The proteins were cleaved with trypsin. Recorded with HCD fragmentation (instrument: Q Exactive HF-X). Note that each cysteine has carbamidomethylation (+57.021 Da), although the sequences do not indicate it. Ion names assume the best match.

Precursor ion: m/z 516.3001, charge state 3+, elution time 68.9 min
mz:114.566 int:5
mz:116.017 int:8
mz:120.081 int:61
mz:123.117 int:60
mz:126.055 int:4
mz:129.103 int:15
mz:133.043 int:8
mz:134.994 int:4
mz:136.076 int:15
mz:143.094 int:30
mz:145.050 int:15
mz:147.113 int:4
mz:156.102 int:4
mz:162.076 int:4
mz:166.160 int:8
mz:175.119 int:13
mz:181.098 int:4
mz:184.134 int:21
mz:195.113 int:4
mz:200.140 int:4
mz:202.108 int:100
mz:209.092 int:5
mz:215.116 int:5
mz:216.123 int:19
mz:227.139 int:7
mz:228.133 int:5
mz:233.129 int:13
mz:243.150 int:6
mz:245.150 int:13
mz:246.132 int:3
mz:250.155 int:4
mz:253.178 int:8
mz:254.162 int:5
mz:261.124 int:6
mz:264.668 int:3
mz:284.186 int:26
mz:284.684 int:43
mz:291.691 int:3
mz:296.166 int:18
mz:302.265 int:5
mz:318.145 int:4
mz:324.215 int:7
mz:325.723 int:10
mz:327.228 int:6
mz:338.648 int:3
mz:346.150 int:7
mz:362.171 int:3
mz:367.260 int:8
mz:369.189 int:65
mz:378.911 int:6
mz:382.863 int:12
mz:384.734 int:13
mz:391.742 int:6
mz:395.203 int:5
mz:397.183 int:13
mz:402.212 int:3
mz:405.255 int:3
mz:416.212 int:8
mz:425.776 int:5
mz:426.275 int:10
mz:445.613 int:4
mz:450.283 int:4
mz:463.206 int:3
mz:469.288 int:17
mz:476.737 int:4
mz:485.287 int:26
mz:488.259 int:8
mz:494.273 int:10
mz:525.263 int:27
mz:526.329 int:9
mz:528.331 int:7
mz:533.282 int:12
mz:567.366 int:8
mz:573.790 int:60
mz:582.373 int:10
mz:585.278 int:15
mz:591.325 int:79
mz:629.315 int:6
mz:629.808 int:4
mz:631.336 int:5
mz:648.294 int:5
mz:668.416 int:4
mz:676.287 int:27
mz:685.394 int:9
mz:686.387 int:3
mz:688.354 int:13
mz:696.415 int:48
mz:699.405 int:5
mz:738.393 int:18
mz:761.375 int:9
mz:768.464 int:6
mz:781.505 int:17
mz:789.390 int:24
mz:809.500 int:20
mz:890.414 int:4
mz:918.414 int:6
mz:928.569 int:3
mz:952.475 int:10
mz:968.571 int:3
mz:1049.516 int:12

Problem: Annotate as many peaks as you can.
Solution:
y1 +R 175.119
y4 +GYV 494.273
y5 +P 591.325
y5++ 296.166
y6 +F 738.393
b5 469.288
b6 +L 582.373
b6++ 291.691
b7 +N 696.415
b8 +I 809.500
b8++ 405.255
a8 781.505
int PGY 318.145
F immonium 120.081
Y immonium 136.076

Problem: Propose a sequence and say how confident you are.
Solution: RGVGVLNIFPGYVR (almost certain)